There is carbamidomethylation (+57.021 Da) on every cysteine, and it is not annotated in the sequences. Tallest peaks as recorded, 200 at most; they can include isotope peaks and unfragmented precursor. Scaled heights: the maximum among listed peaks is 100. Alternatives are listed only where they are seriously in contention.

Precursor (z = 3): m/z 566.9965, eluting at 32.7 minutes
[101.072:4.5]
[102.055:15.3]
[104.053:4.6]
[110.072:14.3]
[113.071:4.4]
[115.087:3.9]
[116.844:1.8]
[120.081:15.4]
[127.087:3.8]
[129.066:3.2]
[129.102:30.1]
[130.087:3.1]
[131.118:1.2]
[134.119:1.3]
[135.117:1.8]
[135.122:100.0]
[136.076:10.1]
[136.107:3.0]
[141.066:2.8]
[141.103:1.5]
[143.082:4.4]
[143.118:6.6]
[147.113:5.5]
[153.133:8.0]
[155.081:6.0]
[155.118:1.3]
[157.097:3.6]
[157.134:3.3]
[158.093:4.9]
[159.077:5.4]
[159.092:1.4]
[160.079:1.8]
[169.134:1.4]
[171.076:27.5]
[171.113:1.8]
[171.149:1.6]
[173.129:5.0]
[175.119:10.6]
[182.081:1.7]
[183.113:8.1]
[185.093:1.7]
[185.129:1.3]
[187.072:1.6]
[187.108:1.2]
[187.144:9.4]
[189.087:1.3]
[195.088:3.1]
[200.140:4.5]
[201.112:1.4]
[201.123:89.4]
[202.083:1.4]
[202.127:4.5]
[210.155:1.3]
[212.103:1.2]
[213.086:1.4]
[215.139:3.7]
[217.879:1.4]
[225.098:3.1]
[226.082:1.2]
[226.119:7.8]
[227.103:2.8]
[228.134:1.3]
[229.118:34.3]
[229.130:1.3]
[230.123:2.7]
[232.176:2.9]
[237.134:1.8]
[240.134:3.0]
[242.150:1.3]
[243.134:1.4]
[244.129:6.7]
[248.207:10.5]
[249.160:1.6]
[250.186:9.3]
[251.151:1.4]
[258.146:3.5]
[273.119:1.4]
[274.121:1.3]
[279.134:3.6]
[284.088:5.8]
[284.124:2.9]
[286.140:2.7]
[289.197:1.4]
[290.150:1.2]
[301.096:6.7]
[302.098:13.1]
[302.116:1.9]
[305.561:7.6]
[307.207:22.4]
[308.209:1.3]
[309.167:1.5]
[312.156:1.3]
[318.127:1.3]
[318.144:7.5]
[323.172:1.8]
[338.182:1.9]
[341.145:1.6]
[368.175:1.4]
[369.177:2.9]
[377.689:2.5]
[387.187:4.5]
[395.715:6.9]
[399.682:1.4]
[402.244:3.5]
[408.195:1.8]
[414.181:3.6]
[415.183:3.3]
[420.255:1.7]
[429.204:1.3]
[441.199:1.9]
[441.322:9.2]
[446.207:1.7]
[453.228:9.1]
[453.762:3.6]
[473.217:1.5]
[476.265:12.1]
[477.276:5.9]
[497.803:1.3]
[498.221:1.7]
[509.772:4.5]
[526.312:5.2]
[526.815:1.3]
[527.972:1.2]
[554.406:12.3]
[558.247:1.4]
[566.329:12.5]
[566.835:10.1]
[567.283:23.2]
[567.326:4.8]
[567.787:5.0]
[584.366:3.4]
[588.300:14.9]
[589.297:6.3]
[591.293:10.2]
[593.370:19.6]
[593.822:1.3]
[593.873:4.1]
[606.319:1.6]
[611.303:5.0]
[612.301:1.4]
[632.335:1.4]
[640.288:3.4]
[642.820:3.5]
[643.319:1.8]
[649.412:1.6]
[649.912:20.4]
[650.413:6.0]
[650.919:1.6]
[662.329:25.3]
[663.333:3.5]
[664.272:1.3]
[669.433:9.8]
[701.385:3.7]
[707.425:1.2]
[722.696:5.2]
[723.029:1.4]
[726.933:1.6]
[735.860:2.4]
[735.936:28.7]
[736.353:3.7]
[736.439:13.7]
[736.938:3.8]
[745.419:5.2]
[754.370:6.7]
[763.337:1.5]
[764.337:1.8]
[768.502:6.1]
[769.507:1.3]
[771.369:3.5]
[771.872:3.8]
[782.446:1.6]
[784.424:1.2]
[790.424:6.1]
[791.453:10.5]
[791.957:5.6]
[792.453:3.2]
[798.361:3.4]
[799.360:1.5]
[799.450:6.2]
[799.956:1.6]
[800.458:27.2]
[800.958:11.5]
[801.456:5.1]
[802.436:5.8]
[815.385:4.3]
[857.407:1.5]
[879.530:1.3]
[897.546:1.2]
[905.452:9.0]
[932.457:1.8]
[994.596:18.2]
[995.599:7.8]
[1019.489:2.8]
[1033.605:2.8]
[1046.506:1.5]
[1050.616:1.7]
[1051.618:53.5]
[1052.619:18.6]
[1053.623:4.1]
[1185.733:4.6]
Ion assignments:
153.133  y1
250.186  y2
307.207  y3
441.322  y4
554.406  y5
669.433  y6
768.502  y7
897.546  y8
994.596  y9
497.803  y9++
1051.618  y10
526.312  y10++
1185.733  y11
593.370  y11++
649.912  y12++
707.425  y13++
735.936  y14++
800.458  y15++
229.118  b2
286.140  b3
802.436  b8
135.122  y1-H2O
136.107  y1-NH3
232.176  y2-H2O
289.197  y3-H2O
879.530  y8-H2O
1033.605  y10-H2O
584.366  y11-H2O++
726.933  y14-H2O++
791.453  y15-H2O++
784.424  b8-H2O
201.123  a2
258.146  a3
127.087  internal GP-CO
155.081  internal GP
159.077  internal EG-CO
187.072  internal EG
227.103  internal PE
248.207  internal IK[Label:13C(6)]
284.088  internal EGD-H2O
284.124  internal GPE
302.098  internal EGD
415.183  internal EGDI
420.255  internal GDIK[Label:13C(6)]
441.199  internal PEVD
102.055  imm(E)
202.127  a2 isotope
230.123  b2 isotope
308.209  y3 isotope
526.815  y10++ isotope
593.873  y11++ isotope
650.413  y12++ isotope
650.919  y12++ 2nd isotope
736.439  y14++ isotope
736.938  y14++ 2nd isotope
769.507  y7 isotope
791.957  y15-H2O++ isotope
792.453  y15-H2O++ 2nd isotope
800.958  y15++ isotope
801.456  y15++ 2nd isotope
995.599  y9 isotope
1052.619  y10 isotope
1053.623  y10 2nd isotope
ID: VEGDIK[Label:13C(6)]GPEVDIK[Label:13C(6)]GPK[Label:13C(6)]
ID confidence: possible
Alternatives: VEGDLK[Label:13C(6)]GPEVDIK[Label:13C(6)]GPK[Label:13C(6)] [possible]
Leucine and isoleucine cannot be told apart here.
Neutral mass: 1697.968 Da

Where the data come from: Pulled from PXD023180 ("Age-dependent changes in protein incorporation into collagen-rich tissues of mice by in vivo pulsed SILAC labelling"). Origin (species): Mus musculus. Experimental condition: treatment: pulsed SILAC heavy lysine diet. Protease: trypsin. Fragmented by HCD.